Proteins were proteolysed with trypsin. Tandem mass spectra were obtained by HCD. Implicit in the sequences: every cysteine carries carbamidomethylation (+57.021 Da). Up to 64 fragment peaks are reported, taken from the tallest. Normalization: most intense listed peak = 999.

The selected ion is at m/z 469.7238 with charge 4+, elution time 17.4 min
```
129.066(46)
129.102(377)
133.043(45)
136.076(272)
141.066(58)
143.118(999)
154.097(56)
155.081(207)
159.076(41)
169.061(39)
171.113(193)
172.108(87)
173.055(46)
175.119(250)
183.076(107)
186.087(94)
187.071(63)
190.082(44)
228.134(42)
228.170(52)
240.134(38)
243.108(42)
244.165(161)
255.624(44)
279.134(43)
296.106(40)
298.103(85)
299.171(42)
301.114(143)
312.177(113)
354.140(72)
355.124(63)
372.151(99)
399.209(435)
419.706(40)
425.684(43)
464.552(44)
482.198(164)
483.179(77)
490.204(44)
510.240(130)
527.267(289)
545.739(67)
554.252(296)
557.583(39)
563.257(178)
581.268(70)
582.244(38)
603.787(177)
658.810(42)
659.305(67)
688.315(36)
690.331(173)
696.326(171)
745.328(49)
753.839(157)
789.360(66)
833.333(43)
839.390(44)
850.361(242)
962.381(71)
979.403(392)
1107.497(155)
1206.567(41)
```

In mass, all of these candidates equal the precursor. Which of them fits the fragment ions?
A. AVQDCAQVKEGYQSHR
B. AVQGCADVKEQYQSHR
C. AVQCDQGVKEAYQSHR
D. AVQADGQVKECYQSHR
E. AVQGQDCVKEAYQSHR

AVQADGQVKECYQSHR, candidate D.

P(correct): 0.99
Peak assignments:
| m/z | ion |
|---|---|
| 143.118 | a2 |
| 399.209 | y3 |
| 979.403 | y7 |
| 554.252 | y8++ |
| 527.267 | y4 |
| 136.076 | immonium Y |
| 175.119 | y1 |
| 850.361 | y6 |
| 171.113 | b2 |
| 603.787 | y9++ |
| 690.331 | y5 |
| 696.326 | y11++ |
| 753.839 | y12++ |
| 1107.497 | y8 |
| 301.114 | int. DGQ |
| 510.240 | y4-NH3 |
| 312.177 | y2 |
| 372.151 | int. QADG |
| 186.087 | int. GQ |
| 962.381 | y7-NH3 |
| 659.305 | y10-NH3++ |
| 545.739 | y8-NH3++ |
| 789.360 | y13++ |
| 187.071 | int. AD |
| 228.170 | int. VK |
| 745.328 | y12-NH3++ |
| 173.055 | int. DG |
| 133.043 | immonium C(cam) |
| 255.624 | y4-NH3++ |
| 464.552 | y11+++ |
| 490.204 | y7++ |
| 425.684 | y6++ |
| 833.333 | y6-NH3 |
| 228.134 | int. VQ |
| 658.810 | y10-H2O++ |
| 299.171 | b3 |
| 1206.567 | y9 |
| 159.076 | int. AD-CO |